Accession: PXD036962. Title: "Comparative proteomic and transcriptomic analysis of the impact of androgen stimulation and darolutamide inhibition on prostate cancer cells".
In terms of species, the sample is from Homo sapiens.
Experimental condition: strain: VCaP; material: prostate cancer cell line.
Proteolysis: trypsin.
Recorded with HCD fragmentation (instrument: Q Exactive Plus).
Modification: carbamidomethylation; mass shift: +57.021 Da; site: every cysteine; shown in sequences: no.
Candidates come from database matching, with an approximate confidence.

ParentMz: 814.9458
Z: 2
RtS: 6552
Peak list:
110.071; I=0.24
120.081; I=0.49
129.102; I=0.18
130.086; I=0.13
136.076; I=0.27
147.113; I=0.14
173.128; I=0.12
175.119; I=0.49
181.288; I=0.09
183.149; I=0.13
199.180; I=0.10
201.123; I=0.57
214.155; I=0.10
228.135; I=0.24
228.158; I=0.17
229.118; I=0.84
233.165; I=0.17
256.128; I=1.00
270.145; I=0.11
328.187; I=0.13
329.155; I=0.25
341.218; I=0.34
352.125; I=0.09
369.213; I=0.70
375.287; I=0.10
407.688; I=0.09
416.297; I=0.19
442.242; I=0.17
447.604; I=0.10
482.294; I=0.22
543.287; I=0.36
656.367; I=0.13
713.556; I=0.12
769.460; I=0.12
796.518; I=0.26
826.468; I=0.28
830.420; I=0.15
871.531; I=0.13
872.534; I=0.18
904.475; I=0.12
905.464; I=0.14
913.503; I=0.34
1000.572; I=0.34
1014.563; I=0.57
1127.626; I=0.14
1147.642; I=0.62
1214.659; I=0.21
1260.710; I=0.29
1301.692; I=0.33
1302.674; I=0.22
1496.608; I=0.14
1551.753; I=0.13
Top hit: DLVSSLTSGLLTIGD[Dehydrated]R - 85%
Modifications: dehydration on D15
Monoisotopic mass: 1627.8781 Da
Intensity explained: 37%
Bonds covered: 13 of 15
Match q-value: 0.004
Order not shown by the fragments: D1-L2, G14-D15
Peak assignments: 175.119 = y1, 329.155 = y3, 442.242 = y4, 543.287 = y5, 656.367 = y6, 769.460 = y7, 826.468 = y8, 913.503 = y9, 1014.563 = y10, 1127.626 = y11, 1214.659 = y12, 1301.692 = y13, 229.118 = b2, 328.187 = b3, 201.123 = a2